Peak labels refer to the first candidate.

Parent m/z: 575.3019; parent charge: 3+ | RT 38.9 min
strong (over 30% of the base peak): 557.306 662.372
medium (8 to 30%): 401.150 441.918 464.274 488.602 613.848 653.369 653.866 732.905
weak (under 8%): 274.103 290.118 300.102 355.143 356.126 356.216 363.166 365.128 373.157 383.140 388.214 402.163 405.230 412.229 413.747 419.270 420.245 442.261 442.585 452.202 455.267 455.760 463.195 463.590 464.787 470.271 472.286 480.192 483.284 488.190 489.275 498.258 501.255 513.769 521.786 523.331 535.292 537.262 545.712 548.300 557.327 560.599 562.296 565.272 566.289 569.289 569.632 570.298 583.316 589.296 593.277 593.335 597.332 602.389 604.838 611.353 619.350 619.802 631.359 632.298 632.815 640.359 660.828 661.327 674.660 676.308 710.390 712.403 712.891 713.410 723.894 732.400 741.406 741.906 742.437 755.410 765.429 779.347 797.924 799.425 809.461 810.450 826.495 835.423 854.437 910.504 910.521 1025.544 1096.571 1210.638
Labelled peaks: [(472.286, "y4+"), (826.495, "y7+"), (413.747, "y7++"), (464.274, "y8++"), (521.786, "y9++"), (557.306, "y10++"), (613.848, "y11++"), (662.372, "y12++"), (712.891, "y13++"), (741.406, "y14++"), (300.102, "b3+"), (401.150, "b4+"), (455.267, "y4-NH3+"), (712.403, "y6-NH3+"), (356.216, "y6-H2O++"), (809.461, "y7-NH3+"), (405.230, "y7-NH3++"), (910.504, "y8-NH3+"), (455.760, "y8-NH3++"), (1025.544, "y9-NH3+"), (1096.571, "y10-NH3+"), (548.300, "y10-H2O++"), (604.838, "y11-H2O++"), (653.369, "y12-H2O++"), (653.866, "y12-NH3++"), (732.400, "y14-H2O++"), (732.905, "y14-NH3++"), (797.924, "y15-H2O++"), (383.140, "b4-H2O+"), (480.192, "b5-H2O+"), (593.277, "b6-H2O+"), (779.347, "b8-H2O+"), (373.157, "a4+"), (569.289, "precursor-H2O+++"), (569.632, "precursor-NH3+++"), (290.118, "int(MGT)"), (498.258, "int(PLADT)"), (741.906, "y14++ iso1")]
Peptide: [-18.0106]-EMGTPLADTPTRPVTR
Match probability: 0.50
Alternatives: something else [0.50]

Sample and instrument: Organism of origin: Homo sapiens. Protein cleavage by trypsin. The mass spectrometer was timsTOF Pro.